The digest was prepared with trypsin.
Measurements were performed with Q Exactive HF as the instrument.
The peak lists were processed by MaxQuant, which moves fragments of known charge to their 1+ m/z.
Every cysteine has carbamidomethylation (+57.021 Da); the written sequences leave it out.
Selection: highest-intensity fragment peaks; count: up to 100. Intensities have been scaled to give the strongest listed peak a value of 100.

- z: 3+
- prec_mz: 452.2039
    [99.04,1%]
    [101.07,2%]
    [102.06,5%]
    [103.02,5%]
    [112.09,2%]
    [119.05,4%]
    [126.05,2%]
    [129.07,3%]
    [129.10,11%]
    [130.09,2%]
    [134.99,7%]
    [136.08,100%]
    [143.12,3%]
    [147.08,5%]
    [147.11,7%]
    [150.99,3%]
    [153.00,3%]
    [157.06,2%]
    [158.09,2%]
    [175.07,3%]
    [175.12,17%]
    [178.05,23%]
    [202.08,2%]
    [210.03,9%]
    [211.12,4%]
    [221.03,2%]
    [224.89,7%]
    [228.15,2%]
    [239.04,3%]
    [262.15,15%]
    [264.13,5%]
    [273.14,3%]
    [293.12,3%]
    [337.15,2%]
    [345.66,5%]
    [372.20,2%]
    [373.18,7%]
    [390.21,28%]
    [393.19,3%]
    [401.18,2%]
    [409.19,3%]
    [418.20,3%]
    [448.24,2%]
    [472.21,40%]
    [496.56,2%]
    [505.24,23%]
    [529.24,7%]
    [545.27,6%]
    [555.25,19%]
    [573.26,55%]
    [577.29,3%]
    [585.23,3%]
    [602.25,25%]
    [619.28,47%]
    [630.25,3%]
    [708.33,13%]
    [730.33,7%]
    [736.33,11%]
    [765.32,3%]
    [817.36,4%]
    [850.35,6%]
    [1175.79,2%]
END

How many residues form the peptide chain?
11 residues in total.

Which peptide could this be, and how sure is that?
1. AREDTYNDQSR 0.99

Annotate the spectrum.
101.07 immonium Q
102.06 immonium E
112.09 immonium R-NH3
136.08 immonium Y
158.09 y1-NH3
175.12 y1
211.12 b2-NH3
228.15 b2
262.15 y2
372.20 y3-H2O
373.18 y3-NH3
390.21 y3
472.21 b4
505.24 y4
545.27 a5
555.25 b5-H2O
573.26 b5
602.25 y5-NH3
619.28 y5
708.33 a6
736.33 b6
765.32 y6-NH3

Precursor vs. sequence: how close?
The calculated value is m/z 452.2042, and the resulting error is -0.8 ppm.

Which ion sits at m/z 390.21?
m/z 390.21 = y3; the last 3 residues (QSR), charge 1+.